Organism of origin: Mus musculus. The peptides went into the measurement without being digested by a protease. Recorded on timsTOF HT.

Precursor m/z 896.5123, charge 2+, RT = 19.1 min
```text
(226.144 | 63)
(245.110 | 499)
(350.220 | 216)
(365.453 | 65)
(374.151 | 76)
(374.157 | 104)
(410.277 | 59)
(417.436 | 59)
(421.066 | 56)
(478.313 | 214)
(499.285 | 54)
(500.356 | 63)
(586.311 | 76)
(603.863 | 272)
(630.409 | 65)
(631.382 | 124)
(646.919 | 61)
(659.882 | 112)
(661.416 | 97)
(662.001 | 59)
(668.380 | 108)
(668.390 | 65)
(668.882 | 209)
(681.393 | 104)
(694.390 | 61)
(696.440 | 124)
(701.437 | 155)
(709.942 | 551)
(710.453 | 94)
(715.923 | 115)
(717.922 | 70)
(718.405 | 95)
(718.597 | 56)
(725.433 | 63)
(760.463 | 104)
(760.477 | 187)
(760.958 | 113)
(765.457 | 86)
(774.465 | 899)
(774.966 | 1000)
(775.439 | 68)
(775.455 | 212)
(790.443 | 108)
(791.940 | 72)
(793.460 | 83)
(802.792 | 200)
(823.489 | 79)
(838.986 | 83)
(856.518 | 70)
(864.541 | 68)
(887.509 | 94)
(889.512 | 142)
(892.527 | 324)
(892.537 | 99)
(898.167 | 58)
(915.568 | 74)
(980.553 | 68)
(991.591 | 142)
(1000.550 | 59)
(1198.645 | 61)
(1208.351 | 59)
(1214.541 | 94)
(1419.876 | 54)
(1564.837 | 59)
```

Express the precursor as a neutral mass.
1791.010 Da. Working: subtract the proton mass 1.00728 from the m/z, then multiply by 2.

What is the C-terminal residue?
E (glutamate).

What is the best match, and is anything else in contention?
LVHKDTVVKSVIVEPE, probability 0.99

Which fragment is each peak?
774.966 [b14(2+)+i] | 774.465 [b14(2+)] | 709.942 [b13(2+)] | 892.527 [b8] | 603.863 [b11(2+)] | 350.220 [b3] | 478.313 [b4] | 790.443 [y14(2+)] | 374.157 [y3] | 887.509 [precursor-18(2+)] | 765.457 [b14-18(2+)] | 793.460 [b7] | 586.311 [y5] | 694.390 [b6]

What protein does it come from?
Pregnancy zone protein (Pzp, Q61838), residues 905 to 920.